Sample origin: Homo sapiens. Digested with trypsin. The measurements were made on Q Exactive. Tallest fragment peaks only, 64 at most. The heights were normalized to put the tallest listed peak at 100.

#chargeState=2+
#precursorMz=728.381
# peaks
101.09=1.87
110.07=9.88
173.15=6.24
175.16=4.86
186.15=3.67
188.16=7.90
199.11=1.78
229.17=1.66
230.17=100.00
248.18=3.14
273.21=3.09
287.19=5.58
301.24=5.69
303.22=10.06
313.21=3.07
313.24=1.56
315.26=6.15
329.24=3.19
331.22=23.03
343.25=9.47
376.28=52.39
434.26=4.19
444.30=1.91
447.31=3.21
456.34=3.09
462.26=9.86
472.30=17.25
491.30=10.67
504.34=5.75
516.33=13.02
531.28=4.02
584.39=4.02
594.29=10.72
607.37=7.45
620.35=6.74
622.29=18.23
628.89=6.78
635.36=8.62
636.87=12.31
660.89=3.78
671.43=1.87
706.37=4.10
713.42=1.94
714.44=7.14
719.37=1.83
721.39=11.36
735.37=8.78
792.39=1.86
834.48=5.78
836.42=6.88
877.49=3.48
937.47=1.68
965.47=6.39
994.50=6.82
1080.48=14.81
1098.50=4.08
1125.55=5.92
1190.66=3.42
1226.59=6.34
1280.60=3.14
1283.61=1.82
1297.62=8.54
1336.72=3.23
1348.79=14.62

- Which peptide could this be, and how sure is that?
  [TMT6plex]-TMC[Carbamidomethyl]LTEDK[TMT6plex] - 99%

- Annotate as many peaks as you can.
  y_1+	376.28
y_2+	491.30
y_3+	620.35
y_4+	721.39
y_5+	834.48
y_6+	994.50
y_7+	1125.55
b_1+	331.22
b_2+	462.26
b_3+	622.29
b_4+	735.37
b_5+	836.42
b_6+	965.47
b_7+	1080.48
a_1+	303.22
a_2+	434.26
a_3+	594.29
a_6+	937.47
p-H2O++	719.37
tag ion	230.17

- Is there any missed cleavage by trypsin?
  None were missed.